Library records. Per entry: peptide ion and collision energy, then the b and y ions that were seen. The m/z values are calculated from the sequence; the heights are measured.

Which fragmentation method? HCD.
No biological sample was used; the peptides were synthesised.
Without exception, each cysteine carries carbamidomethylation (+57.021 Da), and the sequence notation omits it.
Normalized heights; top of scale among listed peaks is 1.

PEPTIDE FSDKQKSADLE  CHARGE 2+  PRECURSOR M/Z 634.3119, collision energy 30
148.060 <0.28> y1
235.108 <0.20> b2
261.145 <0.40> y2
350.135 <0.06> b3
376.171 <0.05> y3
446.730 <0.06> b8(2+)
459.748 <0.11> y8(2+)
478.230 <0.14> b4
504.243 <0.74> b9(2+)
517.262 <0.25> y9(2+)
560.778 <1.00> y10(2+)
606.288 <0.16> b5
662.336 <0.17> y6
734.383 <0.13> b6
790.394 <0.21> y7
821.415 <0.04> b7
892.452 <0.17> b8
918.489 <0.10> y8
1007.479 <0.32> b9
1033.516 <0.16> y9
1120.548 <0.16> y10

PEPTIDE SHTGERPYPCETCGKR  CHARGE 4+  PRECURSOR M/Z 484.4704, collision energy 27
175.119 <0.05> y1
225.098 <0.55> b2
260.637 <0.05> y4(2+)
303.214 <0.01> y2
311.160 <0.19> y5(2+)
326.146 <0.06> b3
334.659 <0.04> b6(2+)
336.485 <0.01> y8(3+)
360.235 <0.16> y3
423.190 <0.01> y10(3+)
438.856 <0.02> b11(3+)
464.717 <0.12> b8(2+)
472.538 <0.03> b12(3+)
475.224 <0.01> y11(3+)
504.223 <0.16> y8(2+)
513.244 <0.06> b9(2+)
520.266 <0.28> y4
537.245 <0.24> y13(3+)
570.928 <1.00> y14(3+)
585.755 <0.01> y9(2+)
593.259 <0.13> b10(2+)
616.614 <0.03> y15(3+)
621.314 <0.17> y5
634.282 <0.04> y10(2+)
657.780 <0.17> b11(2+)
708.304 <0.04> b12(2+)
750.356 <0.06> y6
776.853 <0.01> y12(2+)
805.364 <0.02> y13(2+)
910.387 <0.03> y7
928.427 <0.02> b8
1007.440 <0.03> y8

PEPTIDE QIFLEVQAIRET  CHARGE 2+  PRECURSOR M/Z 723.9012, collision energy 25
120.066 <0.02> y1
242.150 <0.45> b2
249.108 <0.02> y2
389.218 <0.22> b3
405.209 <0.51> y3
502.302 <0.10> b4
518.293 <0.22> y4
529.796 <0.05> y9(2+)
589.330 <0.39> y5
599.851 <0.07> b10(2+)
603.330 <0.08> y10(2+)
631.345 <0.13> b5
664.372 <0.09> b11(2+)
717.389 <0.63> y6
730.413 <0.09> b6
816.457 <0.63> y7
858.472 <0.05> b7
929.509 <0.07> b8
945.500 <0.69> y8
1042.593 <0.07> b9
1058.584 <0.45> y9
1198.694 <0.05> b10
1205.652 <1.00> y10
1318.737 <0.03> y11

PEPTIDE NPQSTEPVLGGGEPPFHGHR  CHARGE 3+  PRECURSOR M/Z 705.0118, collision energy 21
175.119 <0.07> y1
212.103 <0.11> b2
340.162 <0.19> b3
424.220 <0.70> y7(2+)
427.194 <0.15> b4
517.252 <0.04> y9(2+)
545.763 <0.07> y10(2+)
574.273 <0.19> y11(2+)
630.815 <0.19> y12(2+)
657.284 <0.22> b6
680.349 <0.07> y13(2+)
728.876 <1.00> y14(2+)
750.379 <0.04> y6
793.397 <0.30> y15(2+)
843.921 <0.41> y16(2+)
847.432 <0.33> y7
853.405 <0.07> b8
872.918 <0.07> b17(2+)
887.437 <0.85> y17(2+)
951.466 <0.33> y18(2+)
966.489 <0.04> b9
1023.511 <0.04> b10
1147.539 <0.07> y11
1266.596 <0.15> b13

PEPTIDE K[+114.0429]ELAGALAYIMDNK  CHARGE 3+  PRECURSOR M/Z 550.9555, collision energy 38
147.113 <0.15> y1
261.156 <0.56> y2
372.188 <0.09> b2
376.183 <0.33> y3
399.229 <0.06> b7(2+)
485.272 <0.12> b3
507.223 <0.75> y4
556.309 <0.08> b4
613.330 <0.19> b5
620.307 <0.52> y5
684.367 <1.00> b6
783.371 <0.42> y6
797.452 <0.41> b7
854.408 <0.30> y7
868.489 <0.21> b8
1031.552 <0.04> b9

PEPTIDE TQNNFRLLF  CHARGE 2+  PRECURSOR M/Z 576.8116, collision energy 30
166.086 <0.22> y1
230.114 <0.44> b2
279.170 <0.13> y2
344.156 <0.04> b3
381.188 <0.16> b6(2+)
437.730 <0.15> b7(2+)
494.272 <0.07> b8(2+)
526.288 <0.04> y8(2+)
548.355 <0.06> y4
695.424 <0.15> y5
761.369 <0.10> b6
809.467 <0.20> y6
874.453 <0.18> b7
923.510 <1.00> y7
987.537 <0.08> b8

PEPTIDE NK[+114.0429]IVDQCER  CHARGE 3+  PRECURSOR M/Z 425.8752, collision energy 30
175.119 <0.49> y1
304.162 <0.32> y2
357.188 <0.87> b2
464.192 <0.86> y3
470.272 <0.59> b3
569.341 <0.13> b4
592.251 <0.45> y4
684.367 <0.08> b5
707.278 <1.00> y5
806.346 <0.39> y6
919.430 <0.09> y7

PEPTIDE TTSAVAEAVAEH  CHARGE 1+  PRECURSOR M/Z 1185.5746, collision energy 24
156.077 <0.09> y1
356.156 <0.45> y3
455.225 <0.45> y4
460.240 <0.13> b5
526.262 <0.60> y5
531.277 <0.15> b6
655.305 <0.28> y6
660.320 <0.25> b7
726.342 <0.42> y7
731.357 <1.00> b8
825.410 <0.15> y8
830.425 <0.85> b9
901.463 <0.79> b10
1030.505 <0.88> b11

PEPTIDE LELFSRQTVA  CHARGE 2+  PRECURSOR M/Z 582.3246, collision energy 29
189.123 <0.10> y2
243.134 <1.00> b2
356.218 <0.16> b3
437.743 <0.05> b7(2+)
488.267 <0.08> b8(2+)
661.363 <0.37> y6
808.431 <0.60> y7
874.478 <0.08> b7
921.515 <0.99> y8
975.526 <0.28> b8
1050.558 <0.16> y9

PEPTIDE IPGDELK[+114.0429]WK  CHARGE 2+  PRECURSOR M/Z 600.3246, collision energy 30
147.113 <0.02> y1
211.144 <0.02> b2
333.192 <0.03> y2
512.235 <0.01> b5
543.783 <1.00> y8(2+)
575.330 <0.04> y3
688.414 <0.03> y4
817.457 <0.02> y5
932.484 <0.03> y6
989.505 <0.15> y7
1086.558 <0.10> y8

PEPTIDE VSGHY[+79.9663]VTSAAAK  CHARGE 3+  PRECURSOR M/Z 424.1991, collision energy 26
147.113 <0.04> y1
187.108 <0.02> b2
218.150 <0.04> y2
289.187 <0.03> y3
360.224 <0.02> y4
447.256 <0.05> y5
514.234 <0.17> y9(2+)
542.745 <0.18> y10(2+)
548.304 <0.06> y6
586.261 <1.00> y11(2+)
624.218 <0.04> b5
647.372 <0.03> y7
723.286 <0.01> b6
890.402 <0.06> y8

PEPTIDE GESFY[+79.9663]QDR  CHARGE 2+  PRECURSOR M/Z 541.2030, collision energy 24
175.119 <0.04> y1
187.071 <0.25> b2
274.103 <0.08> b3
290.146 <0.04> y2
404.655 <0.16> y5(2+)
418.204 <0.08> y3
421.172 <0.01> b4
448.171 <1.00> y6(2+)
512.692 <0.02> y7(2+)
661.234 <0.36> y4
664.201 <0.01> b5
808.303 <0.23> y5
895.335 <0.49> y6

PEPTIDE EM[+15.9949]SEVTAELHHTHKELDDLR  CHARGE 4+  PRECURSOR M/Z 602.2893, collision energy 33
175.119 <0.16> y1
277.085 <0.06> b2
288.203 <1.00> y2
403.230 <0.21> y3
444.743 <0.05> y7(2+)
467.573 <0.11> y11(3+)
505.267 <0.06> y12(3+)
513.272 <0.02> y8(2+)
518.257 <0.04> y4
548.281 <0.05> y13(3+)
563.796 <0.11> y9(2+)
571.960 <0.18> y14(3+)
605.643 <0.62> y15(3+)
631.341 <0.29> y5
632.326 <0.35> y10(2+)
638.666 <0.26> y16(3+)
681.680 <0.10> y17(3+)
700.855 <0.35> y11(2+)
710.691 <0.21> y18(3+)
757.397 <0.44> y12(2+)
760.384 <0.36> y6
821.918 <0.24> y13(2+)
857.437 <0.40> y14(2+)
888.479 <0.21> y7
907.961 <0.54> y15(2+)
957.495 <0.19> y16(2+)
1025.537 <0.10> y8
1126.585 <0.15> y9
1263.644 <0.05> y10

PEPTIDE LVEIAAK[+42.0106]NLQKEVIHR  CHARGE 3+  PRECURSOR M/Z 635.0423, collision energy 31
175.119 <0.08> y1
213.160 <0.28> b2
312.178 <0.07> y2
342.202 <0.18> b3
425.262 <0.07> y3
455.286 <0.02> b4
524.330 <0.05> y4
526.324 <0.01> b5
568.830 <0.05> y9(2+)
625.877 <0.01> b11(2+)
653.373 <0.06> y5
653.883 <0.16> y10(2+)
689.402 <0.37> y11(2+)
724.920 <0.76> y12(2+)
781.468 <0.52> y6
845.984 <1.00> y14(2+)
895.518 <0.13> y15(2+)
909.526 <0.08> y7
1022.611 <0.05> y8
1136.653 <0.08> y9
1306.759 <0.02> y10
1377.796 <0.02> y11